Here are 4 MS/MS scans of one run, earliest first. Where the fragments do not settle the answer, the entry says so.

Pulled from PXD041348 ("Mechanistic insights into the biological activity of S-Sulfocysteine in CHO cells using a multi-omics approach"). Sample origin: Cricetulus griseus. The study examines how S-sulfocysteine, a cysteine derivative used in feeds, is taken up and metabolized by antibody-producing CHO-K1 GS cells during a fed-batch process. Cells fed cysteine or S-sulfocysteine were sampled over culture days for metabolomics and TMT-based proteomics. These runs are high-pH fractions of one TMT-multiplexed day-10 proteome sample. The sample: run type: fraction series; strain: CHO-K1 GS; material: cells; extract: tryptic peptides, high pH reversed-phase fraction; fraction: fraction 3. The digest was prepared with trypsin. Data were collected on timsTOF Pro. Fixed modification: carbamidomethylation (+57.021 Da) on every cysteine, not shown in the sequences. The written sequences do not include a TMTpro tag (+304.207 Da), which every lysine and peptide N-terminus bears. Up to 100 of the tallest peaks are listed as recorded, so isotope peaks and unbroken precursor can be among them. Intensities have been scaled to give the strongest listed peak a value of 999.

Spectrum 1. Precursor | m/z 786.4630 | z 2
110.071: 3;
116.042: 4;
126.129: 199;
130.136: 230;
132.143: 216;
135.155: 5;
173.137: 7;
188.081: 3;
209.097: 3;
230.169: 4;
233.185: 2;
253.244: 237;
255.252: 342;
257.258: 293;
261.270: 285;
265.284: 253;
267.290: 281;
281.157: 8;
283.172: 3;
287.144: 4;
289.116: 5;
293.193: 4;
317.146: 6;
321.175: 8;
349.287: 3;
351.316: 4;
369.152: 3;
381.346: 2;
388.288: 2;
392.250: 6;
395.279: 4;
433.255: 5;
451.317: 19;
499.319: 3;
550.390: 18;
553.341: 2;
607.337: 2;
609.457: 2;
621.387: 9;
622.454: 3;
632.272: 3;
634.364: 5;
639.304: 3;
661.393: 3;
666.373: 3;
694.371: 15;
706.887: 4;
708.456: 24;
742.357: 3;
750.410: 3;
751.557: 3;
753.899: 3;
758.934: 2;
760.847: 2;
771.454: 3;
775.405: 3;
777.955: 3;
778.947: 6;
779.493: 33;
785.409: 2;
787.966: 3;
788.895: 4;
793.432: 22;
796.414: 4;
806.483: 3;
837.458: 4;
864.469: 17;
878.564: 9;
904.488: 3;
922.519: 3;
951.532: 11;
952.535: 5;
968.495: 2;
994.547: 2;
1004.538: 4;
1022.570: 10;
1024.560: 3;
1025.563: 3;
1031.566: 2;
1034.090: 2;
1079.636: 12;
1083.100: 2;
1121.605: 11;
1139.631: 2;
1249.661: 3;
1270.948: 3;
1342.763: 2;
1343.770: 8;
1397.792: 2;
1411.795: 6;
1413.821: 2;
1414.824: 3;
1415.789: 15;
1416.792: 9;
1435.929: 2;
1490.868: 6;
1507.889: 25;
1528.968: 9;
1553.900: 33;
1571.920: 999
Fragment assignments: 451.317 = y1 +K, 550.390 = y2 +V, 708.456 = y4 +SA, 779.493 = y5 +A, 878.564 = y6 +V, 1079.636 = y9 +GGS, 392.250 = b1 +S, 607.337 = b4 +TGG, 694.371 = b5 +S, 793.432 = b6 +V, 864.469 = b7 +A, 1121.605 = b10 +SAV, 1004.538 = b9-H2O, 666.373 = a5, 777.955 = p-NH3^2+, 1571.920 = p, 126.129 = reporter ion, 130.136 = reporter ion, 132.143 = reporter ion, 135.155 = reporter ion
What it could be:
1. STGGSVASAVK, probability 90%
Chemical formula: C55[13C]14H120N14[15N]4O22
Share of listed intensity explained: 47%
Bond coverage: 8 of 10

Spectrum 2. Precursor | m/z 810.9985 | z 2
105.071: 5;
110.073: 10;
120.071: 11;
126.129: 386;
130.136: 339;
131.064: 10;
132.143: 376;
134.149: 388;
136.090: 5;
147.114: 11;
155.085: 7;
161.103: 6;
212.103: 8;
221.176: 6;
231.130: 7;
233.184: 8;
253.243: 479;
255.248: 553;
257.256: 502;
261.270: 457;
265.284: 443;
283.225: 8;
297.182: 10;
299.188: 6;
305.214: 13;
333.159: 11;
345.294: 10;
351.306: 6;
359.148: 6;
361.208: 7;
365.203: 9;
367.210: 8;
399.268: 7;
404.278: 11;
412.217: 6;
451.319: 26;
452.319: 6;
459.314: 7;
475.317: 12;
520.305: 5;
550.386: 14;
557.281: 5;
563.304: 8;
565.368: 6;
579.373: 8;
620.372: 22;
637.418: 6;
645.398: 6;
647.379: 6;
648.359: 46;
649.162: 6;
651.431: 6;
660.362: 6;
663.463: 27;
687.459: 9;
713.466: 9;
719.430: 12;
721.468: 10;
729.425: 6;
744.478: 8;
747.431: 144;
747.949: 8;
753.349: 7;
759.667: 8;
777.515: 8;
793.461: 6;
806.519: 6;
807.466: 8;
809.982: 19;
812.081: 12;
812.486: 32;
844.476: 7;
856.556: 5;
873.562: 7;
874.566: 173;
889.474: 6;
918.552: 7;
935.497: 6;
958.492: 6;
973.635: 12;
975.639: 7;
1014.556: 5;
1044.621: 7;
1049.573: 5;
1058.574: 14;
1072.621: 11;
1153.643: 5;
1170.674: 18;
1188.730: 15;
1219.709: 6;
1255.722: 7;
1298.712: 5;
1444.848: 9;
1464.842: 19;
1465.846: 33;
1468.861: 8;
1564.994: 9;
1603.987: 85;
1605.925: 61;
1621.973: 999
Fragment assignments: 451.319 = y1 +K, 550.386 = y2 +V, 663.463 = y3 +I, 777.515 = y4 +N, 874.566 = y5 +P, 973.635 = y6 +V, 1188.730 = y8 +SQ, 520.305 = b2 +QS, 648.359 = b3 +Q, 747.431 = b4 +V, 844.476 = b5 +P, 1170.674 = b8 +NIV, 729.425 = b4-H2O, 1153.643 = b8-NH3, 620.372 = a3, 305.214 = cleaved tag, 126.129 = reporter ion, 130.136 = reporter ion, 132.143 = reporter ion, 134.149 = reporter ion, 452.319 = y1 13C
What it could be:
1. QSQVPNIVK, probability 90%
Chemical formula: C60[13C]14H127N15[15N]4O20
Share of listed intensity explained: 33%
Bond coverage: 8 of 8

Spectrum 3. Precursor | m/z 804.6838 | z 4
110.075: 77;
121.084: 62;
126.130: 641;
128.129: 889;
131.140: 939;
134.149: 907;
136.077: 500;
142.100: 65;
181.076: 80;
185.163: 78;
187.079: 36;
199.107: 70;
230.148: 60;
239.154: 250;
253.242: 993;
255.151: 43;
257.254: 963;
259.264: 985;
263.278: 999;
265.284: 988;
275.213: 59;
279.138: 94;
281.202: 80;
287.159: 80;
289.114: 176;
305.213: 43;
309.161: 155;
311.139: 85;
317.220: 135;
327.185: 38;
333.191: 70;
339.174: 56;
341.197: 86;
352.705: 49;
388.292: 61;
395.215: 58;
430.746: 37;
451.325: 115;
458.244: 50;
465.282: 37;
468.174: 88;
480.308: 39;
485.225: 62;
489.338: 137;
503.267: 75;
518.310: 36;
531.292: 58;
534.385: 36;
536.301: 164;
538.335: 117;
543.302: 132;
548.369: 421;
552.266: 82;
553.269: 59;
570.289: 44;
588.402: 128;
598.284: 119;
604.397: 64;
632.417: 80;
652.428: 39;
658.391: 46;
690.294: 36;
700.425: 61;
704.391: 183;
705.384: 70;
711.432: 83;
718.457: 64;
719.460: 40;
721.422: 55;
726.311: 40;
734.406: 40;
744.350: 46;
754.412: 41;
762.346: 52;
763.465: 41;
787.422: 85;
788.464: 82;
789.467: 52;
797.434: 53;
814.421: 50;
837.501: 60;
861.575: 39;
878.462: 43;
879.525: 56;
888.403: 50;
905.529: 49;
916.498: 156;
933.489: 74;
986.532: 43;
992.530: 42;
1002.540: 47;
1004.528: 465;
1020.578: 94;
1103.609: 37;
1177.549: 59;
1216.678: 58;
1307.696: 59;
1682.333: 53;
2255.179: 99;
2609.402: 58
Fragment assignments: 451.325 = y1 +K, 548.369 = y2 +P, 711.432 = y3 +Y, 536.301 = b3 +SSG, 704.391 = b5 +PA, 933.489 = b7 +TQ, 1004.528 = b8 +A, 1103.609 = b9 +V, 1216.678 = b10 +L, 787.422 = b6-H2O, 986.532 = b8-H2O, 136.077 = Y immonium, 305.213 = cleaved tag, 126.130 = reporter ion, 128.129 = reporter ion, 131.140 = reporter ion, 134.149 = reporter ion
What it could be:
1. SSGPATQAVLVDVSGAYPTDGNLYPK, probability 90%
Chemical formula: C131[13C]14H229N31[15N]4O46
Share of listed intensity explained: 35%
Bond coverage: 9 of 25

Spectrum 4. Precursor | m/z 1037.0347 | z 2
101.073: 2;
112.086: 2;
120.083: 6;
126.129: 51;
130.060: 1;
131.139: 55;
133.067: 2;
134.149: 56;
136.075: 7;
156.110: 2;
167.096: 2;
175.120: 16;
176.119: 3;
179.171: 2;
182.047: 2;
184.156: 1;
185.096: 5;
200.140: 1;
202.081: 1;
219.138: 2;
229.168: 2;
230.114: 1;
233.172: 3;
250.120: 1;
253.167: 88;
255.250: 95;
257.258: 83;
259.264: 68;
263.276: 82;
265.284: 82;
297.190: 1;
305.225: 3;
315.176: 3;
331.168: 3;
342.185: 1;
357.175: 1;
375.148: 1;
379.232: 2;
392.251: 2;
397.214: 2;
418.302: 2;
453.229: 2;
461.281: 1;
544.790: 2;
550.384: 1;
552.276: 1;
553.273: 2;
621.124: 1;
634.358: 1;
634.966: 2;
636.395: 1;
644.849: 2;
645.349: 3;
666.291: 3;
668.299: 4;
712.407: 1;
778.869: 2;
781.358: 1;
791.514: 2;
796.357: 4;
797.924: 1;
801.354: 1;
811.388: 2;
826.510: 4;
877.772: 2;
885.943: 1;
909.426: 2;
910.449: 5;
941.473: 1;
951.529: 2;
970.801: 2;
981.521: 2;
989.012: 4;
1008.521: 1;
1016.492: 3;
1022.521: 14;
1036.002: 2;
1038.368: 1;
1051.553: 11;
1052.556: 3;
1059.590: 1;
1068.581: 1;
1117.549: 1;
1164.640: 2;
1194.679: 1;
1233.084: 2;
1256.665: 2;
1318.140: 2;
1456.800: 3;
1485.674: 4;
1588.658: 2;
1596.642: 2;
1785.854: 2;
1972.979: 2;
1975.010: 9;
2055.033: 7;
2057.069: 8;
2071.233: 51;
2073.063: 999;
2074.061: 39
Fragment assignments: 175.120 = y1 +R, 1051.553 = y8, 1164.640 = y9 +I, 392.251 = b1 +S, 552.276 = b2 +C, 796.357 = b4 +DE, 909.426 = b5 +L, 1022.521 = b6 +I, 1785.854 = b12, 2073.063 = p, 112.086 = R-NH3 immonium, 120.083 = F immonium, 136.075 = Y immonium, 126.129 = reporter ion, 131.139 = reporter ion, 134.149 = reporter ion, 1052.556 = y8 13C, 2074.061 = p 13C
What it could be:
1. SCDELIPEYLNFIR, probability 60%